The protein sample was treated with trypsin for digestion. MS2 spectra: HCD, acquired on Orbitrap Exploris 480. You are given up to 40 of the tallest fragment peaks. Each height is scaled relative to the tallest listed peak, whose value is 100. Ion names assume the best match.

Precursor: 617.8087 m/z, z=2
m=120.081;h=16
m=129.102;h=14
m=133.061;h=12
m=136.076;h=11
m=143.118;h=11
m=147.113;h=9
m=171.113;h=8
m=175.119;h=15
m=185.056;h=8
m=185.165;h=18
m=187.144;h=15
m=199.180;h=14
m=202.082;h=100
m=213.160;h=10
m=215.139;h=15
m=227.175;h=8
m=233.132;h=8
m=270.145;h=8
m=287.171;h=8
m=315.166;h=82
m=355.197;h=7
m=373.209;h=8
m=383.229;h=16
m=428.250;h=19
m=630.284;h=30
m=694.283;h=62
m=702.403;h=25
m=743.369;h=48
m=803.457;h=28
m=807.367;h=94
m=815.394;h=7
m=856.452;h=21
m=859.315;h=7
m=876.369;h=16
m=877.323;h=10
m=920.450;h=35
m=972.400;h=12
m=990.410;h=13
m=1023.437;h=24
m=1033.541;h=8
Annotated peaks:
- 175.12: y1
- 694.28: y6
- 807.37: y7
- 920.45: y8
- 1033.54: y9
- 202.08: b2
- 315.17: b3
- 428.25: b4
- 630.28: y6-CH4SO
- 743.37: y7-CH4SO
- 856.45: y8-CH4SO
- 185.06: b2-NH3
- 287.17: a3
- 143.12: internal-LG-CO
- 171.11: internal-LG
- 199.18: internal-LI-CO
- 227.18: internal-LI
Sequences that fit:
1. SNLILGM(ox)GEER - high, 99%
Error: +0.4 ppm
Share of listed intensity explained: 65%
Protein: Lipoyl synthase (lipA, A0A2A2UJV1)
Location: 222-232
Order not fixed by the main ion series: S1-N2, G6-E10